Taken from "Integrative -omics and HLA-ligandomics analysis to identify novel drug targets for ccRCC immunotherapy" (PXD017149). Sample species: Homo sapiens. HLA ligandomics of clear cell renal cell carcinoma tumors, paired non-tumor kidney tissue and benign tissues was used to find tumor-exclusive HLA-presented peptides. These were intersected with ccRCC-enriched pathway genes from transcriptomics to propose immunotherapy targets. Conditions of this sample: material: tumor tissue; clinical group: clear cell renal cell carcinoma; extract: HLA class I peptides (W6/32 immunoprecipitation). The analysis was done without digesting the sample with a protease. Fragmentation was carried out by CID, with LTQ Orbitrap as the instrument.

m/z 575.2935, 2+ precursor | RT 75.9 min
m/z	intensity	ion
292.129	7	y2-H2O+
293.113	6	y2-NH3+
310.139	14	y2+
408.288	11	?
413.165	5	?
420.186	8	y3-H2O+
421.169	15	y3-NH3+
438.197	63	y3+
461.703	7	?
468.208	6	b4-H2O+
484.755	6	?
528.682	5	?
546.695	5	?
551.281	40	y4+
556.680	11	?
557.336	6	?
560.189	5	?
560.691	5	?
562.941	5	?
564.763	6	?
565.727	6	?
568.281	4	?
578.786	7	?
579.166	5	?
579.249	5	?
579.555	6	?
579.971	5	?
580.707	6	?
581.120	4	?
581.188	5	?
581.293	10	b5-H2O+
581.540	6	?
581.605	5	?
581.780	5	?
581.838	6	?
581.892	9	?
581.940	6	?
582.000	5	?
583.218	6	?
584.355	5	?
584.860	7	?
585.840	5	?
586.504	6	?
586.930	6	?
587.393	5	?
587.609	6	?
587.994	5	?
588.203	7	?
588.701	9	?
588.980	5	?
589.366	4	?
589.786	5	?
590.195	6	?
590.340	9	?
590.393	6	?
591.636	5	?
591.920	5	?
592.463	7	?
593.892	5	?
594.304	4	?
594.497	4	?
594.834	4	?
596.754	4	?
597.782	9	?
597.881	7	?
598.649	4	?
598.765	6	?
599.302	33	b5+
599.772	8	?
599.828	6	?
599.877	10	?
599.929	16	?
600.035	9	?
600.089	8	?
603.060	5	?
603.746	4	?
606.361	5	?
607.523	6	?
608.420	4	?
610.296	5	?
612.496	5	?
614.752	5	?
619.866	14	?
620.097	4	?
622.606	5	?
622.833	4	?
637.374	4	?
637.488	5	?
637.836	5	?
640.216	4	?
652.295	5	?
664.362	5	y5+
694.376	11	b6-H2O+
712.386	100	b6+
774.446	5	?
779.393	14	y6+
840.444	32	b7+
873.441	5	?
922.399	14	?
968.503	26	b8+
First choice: EQIDLLQQY
ID confidence: 99%
Also possible: n/a
Modifications: none | Chemical formula: C51H80N12O18 | Theoretical neutral mass: 1148.5714 Da | Explained intensity: 43% | Bond coverage: 6 of 8 | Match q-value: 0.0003 | Protein's organism: Homo sapiens | Observed mass: 1148.572 Da | Stretches of unproven order: E1-I3